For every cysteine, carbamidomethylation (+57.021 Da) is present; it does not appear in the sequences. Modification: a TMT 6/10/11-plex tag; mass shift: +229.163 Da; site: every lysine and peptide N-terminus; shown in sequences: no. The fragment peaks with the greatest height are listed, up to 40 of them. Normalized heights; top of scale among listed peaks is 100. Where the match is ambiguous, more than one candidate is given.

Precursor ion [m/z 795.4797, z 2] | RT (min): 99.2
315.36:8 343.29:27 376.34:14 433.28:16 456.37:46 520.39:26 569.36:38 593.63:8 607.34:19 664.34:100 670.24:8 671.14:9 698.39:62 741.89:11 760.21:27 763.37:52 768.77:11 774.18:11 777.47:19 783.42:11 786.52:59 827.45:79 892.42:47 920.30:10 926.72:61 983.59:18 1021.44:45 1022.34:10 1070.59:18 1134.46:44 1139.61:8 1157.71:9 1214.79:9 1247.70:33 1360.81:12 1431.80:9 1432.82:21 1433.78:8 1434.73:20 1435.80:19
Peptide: LLLEEVGSSGK
Probability correct: 99%
PTMs: only the fixed ones
Elemental formula: C65[13C]8H126N14[15N]2O22
Calculated monoisotopic mass: 1588.9442 Da
Mass error: +0.4 ppm
Explained intensity: 80%
Cleavages seen: 10 of 10
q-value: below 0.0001
From protein: Double zinc ribbon and ankyrin repeat-containing protein 1 (Dzank1, Q8C008)
Protein's organism: Mus musculus
Precursor neutral mass: 1588.945 Da
Order taken from the database: none
Matched peaks: y1 376.34; y2 433.28; y3 520.39; y4 607.34; y5 664.34; y6 763.37; y7 892.42; y8 1021.44; y9 1134.46; y10 1247.70; b1 343.29; b2 456.37; b3 569.36; b4 698.39; b5 827.45; b6 926.72; b7 983.59; b8 1070.59; b9 1157.71; b10 1214.79; b9-H2O 1139.61; a1 315.36; prec-H2O(2+) 786.52; y8+i 1022.34

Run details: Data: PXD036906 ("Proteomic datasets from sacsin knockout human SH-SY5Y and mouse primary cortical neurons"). Sample: Mus musculus. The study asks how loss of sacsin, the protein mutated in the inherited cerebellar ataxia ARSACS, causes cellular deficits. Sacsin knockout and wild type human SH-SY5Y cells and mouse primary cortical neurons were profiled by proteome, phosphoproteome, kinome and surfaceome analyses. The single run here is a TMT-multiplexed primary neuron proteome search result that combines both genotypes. Cleaved with trypsin. How were the ions fragmented? By CID. Low-resolution MS/MS; allow 0.5 m/z on fragment masses.